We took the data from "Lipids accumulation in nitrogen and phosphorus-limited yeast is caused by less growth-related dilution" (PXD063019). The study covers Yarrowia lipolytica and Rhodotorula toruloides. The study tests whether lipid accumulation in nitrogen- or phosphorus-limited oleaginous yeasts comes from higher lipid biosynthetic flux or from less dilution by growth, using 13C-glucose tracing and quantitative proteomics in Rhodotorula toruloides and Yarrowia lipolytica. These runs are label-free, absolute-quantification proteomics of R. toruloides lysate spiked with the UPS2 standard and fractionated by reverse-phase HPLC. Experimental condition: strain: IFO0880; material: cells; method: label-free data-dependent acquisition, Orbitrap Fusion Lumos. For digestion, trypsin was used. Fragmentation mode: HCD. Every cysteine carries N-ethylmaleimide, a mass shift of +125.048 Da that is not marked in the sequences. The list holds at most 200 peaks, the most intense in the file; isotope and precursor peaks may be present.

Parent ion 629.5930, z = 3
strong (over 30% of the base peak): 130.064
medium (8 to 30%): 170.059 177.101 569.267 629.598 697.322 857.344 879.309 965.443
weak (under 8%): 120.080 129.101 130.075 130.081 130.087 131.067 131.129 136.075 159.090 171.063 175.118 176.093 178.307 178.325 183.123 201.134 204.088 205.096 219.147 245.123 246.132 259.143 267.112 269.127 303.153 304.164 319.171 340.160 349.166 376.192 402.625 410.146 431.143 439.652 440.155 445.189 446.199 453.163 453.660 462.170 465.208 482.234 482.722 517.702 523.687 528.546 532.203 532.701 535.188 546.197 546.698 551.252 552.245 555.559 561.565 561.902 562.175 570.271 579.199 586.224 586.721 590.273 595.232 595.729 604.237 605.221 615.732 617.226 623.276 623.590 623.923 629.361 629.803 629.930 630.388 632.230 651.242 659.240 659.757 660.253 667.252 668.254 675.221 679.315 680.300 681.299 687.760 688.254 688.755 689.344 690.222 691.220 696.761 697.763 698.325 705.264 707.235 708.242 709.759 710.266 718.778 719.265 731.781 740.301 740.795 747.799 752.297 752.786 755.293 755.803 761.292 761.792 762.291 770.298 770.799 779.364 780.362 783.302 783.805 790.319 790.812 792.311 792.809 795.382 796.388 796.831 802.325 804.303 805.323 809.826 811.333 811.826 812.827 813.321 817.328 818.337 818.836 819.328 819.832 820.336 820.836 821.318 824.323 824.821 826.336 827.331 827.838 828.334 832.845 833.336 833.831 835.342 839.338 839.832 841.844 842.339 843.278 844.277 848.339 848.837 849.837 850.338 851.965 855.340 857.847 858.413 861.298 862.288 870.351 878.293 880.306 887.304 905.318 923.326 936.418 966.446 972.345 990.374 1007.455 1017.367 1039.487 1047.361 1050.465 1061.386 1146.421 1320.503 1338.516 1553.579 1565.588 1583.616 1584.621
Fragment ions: immonium F (120.080) | immonium Y (136.075) | immonium W (159.090) | y1 (175.118) | a2 (177.101) | b2 (205.096) | y2-NH3 (245.123) | b3 (304.164) | y3 (319.171) | y6-H2O++ (340.160) | y6++ (349.166) | y4-NH3 (465.208) | y4 (482.234) | y5-H2O (551.252) | y5-NH3 (552.245) | y14+++ (561.565) | y14+++ iso1 (561.902) | y5 (569.267) | y5 iso1 (570.271) | parent-H2O+++ (623.590) | parent-H2O+++ iso1 (623.923) | y11-H2O++ (659.240) | y11++ (668.254) | y6-H2O (679.315) | y6-NH3 (680.300) | y6-NH3 iso1 (681.299) | y6 (697.322) | y6 iso1 (698.325) | y12-H2O++ (709.759) | y12-H2O++ iso1 (710.266) | y12++ (718.778) | y7-NH3 (779.364) | y7-NH3 iso1 (780.362) | y13-H2O++ (783.302) | y13-H2O++ iso1 (783.805) | y13++ (792.311) | y13++ iso1 (792.809) | y14-H2O++ (832.845) | y14-NH3++ (833.336) | y14-NH3++ iso1 (833.831) | y14++ (841.844) | b8-H2O (887.304) | b8 (905.318) | y8-NH3 (965.443) | y8-NH3 iso1 (966.446) | y9 (1039.487) | y13-H2O (1565.588) | y13 (1583.616) | y13 iso1 (1584.621)
Shortlist:
#1 GFVFTENGWVQSYGSR, carrying an iron(III) ion in place of three protons (+52.911 Da) at an undetermined site, strong